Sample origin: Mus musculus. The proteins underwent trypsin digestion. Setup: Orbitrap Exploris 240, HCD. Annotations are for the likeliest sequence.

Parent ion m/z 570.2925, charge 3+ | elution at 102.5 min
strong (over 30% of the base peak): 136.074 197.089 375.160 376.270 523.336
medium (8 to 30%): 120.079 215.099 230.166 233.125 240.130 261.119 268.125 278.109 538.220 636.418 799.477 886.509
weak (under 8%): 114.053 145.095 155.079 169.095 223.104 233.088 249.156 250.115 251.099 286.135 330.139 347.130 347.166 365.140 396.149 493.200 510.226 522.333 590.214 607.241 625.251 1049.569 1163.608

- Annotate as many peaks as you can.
  376.270: y1
523.336: y2
636.418: y3
799.477: y4
886.509: y5
1049.569: y6
1163.608: y7
114.053: b1
215.099: b2
286.135: b3
197.089: b2-H2O
268.125: b3-H2O
169.095: AP internal
223.104: YS-CO internal
233.088: YS-H2O internal
233.125: PY-CO internal
250.115: YN-CO internal
251.099: YS internal
261.119: PY internal
278.109: YN internal
347.130: NYS-H2O internal
365.140: NYS internal
375.160: PYN internal
538.220: PYNY internal
625.251: PYNYS internal
120.079: F immonium
136.074: Y immonium
230.166: cleaved tag

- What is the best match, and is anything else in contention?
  {"(+42.01)-ATAPYNYSYIFK(+229.16)": "99%"}

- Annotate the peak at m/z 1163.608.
  m/z 1163.608: y7, the last 7 residues (NYSYIFK), charge 1+.

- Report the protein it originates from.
  Ras-related protein Rab-14 (Rab14, Q91V41), residues 2 to 13.